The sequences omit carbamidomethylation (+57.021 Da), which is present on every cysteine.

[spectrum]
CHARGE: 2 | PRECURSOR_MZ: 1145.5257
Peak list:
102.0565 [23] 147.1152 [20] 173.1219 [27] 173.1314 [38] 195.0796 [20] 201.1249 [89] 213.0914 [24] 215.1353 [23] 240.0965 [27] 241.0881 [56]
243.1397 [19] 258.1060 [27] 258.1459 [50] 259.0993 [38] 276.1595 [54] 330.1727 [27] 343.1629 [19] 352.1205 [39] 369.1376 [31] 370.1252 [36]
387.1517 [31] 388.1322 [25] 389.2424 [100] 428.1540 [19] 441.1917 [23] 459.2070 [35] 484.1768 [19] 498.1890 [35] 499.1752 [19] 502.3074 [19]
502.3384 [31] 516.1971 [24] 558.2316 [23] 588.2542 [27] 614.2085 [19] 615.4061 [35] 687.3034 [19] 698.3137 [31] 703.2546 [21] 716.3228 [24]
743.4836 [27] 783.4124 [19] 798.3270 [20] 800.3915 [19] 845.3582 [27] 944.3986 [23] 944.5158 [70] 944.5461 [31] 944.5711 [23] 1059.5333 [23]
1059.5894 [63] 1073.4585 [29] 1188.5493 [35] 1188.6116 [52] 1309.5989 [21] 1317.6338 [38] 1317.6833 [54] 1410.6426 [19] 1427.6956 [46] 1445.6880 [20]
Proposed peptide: SIEEEQEQEEDGGSQLILEK
Probability: 99%
Elemental formula: C94H152N24O42
Calculated mass: 2289.0496 Da
Mass error: -5.6 ppm
Intensity explained: 49%
Bonds covered: 15 of 19
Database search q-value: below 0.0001
Measured neutral mass: 2289.037 Da
Order not fixed by the main ion series: S1-I2, G12-S14
Fragment annotation: y3 (389.2424) | b2 (201.1249) | y10 (1059.5894) | y2 (276.1595) | y11 (1188.6116) | y2-H2O (258.1459) | y13-H2O (1427.6956) | a2 (173.1314) | y12 (1317.6338) | b4 (459.2070) | y5 (615.4061) | EEQ internal (387.1517) | b6-H2O (698.3137) | y9 (944.5461) | y6 (743.4836) | b7 (845.3582) | b3 (330.1727) | b5 (588.2542) | EEEQ internal (516.1971) | b6 (716.3228) | imm. E (102.0565) | b4-H2O (441.1917) | y1 (147.1152) | y13 (1445.6880)

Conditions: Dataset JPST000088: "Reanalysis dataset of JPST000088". In terms of species, the sample is from Homo sapiens. Proteins were cut into peptides with trypsin. Spectra from TripleTOF 5600.